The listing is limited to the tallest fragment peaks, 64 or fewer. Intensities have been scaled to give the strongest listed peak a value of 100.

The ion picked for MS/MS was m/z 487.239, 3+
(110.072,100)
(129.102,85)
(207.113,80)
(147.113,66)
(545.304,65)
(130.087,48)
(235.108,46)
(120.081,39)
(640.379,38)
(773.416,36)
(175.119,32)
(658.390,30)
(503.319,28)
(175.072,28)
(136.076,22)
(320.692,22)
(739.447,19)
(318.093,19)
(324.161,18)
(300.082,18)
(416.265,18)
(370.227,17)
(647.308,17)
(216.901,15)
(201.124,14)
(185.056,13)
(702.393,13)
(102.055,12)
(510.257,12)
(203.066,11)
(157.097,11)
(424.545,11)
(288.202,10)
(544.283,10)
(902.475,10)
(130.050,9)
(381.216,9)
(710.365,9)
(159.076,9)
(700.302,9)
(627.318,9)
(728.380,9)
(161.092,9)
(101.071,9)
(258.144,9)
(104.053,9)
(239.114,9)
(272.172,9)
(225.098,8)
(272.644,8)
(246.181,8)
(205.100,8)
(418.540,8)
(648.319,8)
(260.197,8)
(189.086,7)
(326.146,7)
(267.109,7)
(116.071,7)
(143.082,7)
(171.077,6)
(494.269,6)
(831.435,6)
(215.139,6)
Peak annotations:
102.055: Imm-E
104.053: Imm-M
110.072: Imm-H
120.081: Imm-F
129.102: y1-H2O
130.087: y1-NH3
147.113: y1
161.092: a2
171.077: b2-H2O
189.086: b2
324.161: y5 2+
326.146: b3
381.216: y3
424.545: y11 3+
510.257: y4
627.318: y11-H2O 2+
647.308: y5
700.302: b7
831.435: y7
902.475: y8
Sequence: TSHTMAAIHESFK
Est. probability: 0.99
Alternatives: none in contention
PTMs: none | Protein match: Islet cell autoantigen 1 (ICA1, Q05084) | Position in protein: 245-257 | Protein's organism: Homo sapiens | Residues whose order the peaks leave open: T1-S2, T4-M5, S11-F12

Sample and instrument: In terms of species, the sample is from Homo sapiens. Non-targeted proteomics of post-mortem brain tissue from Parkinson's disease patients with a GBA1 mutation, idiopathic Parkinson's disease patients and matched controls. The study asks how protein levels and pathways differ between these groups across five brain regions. The digest was prepared with trypsin. MS/MS on Q Exactive HF, fragmentation by HCD.